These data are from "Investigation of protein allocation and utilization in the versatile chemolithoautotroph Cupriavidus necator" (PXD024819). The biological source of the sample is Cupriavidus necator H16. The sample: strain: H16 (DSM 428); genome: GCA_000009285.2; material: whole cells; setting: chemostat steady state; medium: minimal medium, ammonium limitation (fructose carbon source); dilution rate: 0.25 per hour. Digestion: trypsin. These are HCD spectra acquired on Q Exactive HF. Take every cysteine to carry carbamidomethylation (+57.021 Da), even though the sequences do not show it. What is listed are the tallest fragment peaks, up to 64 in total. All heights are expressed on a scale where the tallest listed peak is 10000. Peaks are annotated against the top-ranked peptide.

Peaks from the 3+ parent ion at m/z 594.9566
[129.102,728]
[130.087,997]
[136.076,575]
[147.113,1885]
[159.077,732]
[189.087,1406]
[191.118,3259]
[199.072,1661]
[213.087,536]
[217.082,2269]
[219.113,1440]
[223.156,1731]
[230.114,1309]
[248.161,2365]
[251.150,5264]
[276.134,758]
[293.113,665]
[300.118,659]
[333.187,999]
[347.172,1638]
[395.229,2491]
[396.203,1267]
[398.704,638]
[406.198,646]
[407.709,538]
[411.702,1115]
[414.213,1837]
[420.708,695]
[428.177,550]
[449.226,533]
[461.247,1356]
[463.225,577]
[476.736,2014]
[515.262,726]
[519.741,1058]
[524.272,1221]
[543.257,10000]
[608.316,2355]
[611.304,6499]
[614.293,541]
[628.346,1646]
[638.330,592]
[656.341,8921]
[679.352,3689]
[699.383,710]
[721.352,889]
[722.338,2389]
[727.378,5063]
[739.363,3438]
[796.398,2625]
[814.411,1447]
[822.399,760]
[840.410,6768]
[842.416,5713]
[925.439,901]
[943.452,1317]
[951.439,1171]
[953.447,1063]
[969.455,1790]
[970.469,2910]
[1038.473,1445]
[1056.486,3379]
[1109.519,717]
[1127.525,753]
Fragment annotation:
129.102 y1-H2O
130.087 y1-NH3
136.076 Imm-Y
147.113 y1
159.077 AS internal
189.087 SE-CO internal
199.072 SE-H2O internal
217.082 SE internal
223.156 a2
230.114 TQ internal
248.161 y2
251.150 b2
293.113 YE internal
395.229 y3
396.203 b3-H2O
398.704 b7-H2O++
406.198 LYE internal
407.709 b7++
411.702 y7-H2O++
414.213 b3
420.708 y7++
463.225 b8-H2O++
515.262 a4
519.741 y9-H2O++
524.272 y4
543.257 b4
611.304 y5
628.346 a5
638.330 b5-H2O
656.341 b5
699.383 a6
721.352 y6-H2O
722.338 y6-NH3
727.378 b6
739.363 y6
796.398 b7-H2O
814.411 b7
822.399 y7-H2O
840.410 y7
925.439 b8-H2O
943.452 b8
951.439 y8-H2O
969.455 y8
1038.473 y9-H2O
1056.486 y9
1109.519 y10-H2O
1127.525 y10
Candidate: HLYEIASETQSEFTK
Probability: 0.99
Formula: C79H119N19O28
Monoisotopic mass: 1781.8472 Da
Precursor mass error: +0.4 ppm
Matched intensity: 76%
Cleavages seen: 13 of 14
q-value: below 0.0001
From protein: Phasin (phaP1, Q0KBV4)
Taxon: Cupriavidus necator
Order not fixed by the main ion series: H1-L2